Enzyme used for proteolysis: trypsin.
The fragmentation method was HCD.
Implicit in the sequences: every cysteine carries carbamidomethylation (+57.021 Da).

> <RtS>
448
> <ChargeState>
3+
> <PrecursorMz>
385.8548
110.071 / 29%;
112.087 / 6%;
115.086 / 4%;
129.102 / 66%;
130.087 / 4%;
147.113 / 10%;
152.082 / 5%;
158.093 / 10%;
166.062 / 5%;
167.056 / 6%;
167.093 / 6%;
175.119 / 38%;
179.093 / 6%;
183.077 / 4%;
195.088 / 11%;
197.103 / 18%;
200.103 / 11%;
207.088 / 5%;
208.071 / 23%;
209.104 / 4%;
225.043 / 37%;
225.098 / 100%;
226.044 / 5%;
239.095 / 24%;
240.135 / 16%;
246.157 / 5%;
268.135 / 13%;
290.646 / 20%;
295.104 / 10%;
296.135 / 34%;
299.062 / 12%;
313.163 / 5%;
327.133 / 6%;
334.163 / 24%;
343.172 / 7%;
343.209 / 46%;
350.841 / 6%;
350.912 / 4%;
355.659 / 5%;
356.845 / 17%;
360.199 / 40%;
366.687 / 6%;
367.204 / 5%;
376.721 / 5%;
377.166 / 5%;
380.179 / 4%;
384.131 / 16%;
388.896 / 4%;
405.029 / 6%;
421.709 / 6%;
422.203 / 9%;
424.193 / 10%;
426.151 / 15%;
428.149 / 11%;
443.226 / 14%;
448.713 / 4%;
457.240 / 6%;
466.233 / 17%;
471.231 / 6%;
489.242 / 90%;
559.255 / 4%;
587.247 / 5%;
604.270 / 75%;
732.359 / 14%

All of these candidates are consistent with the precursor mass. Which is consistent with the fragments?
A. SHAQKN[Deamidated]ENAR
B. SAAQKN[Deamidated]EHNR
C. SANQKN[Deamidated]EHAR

A, i.e. SHAQKN[Deamidated]ENAR. Ion types: b and y; matched: 12 for A, 1 for B and 2 for C.

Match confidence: 99%
Peak annotations: {"imm(H)": 110.071, "imm(R-NH3)": 112.087, "y1-NH3": 158.093, "y1": 175.119, "a2": 197.103, "int. AQ": 200.103, "b2-H2O": 207.088, "int. HA": 209.104, "b2": 225.098, "y2": 246.157, "b5-NH3^2+": 268.135, "b3": 296.135, "b6^2+": 334.163, "y3-NH3": 343.172, "y9^3+": 356.845, "y3": 360.199, "y6^2+": 366.687, "precursor-NH3^3+": 380.179, "y7-H2O^2+": 421.709, "y7-NH3^2+": 422.203, "b4": 424.193, "int. AQKN[Deamidated]": 443.226, "y8^2+": 466.233, "y4-H2O": 471.231, "y4": 489.242, "y5-NH3": 587.247, "y5": 604.270, "y6": 732.359}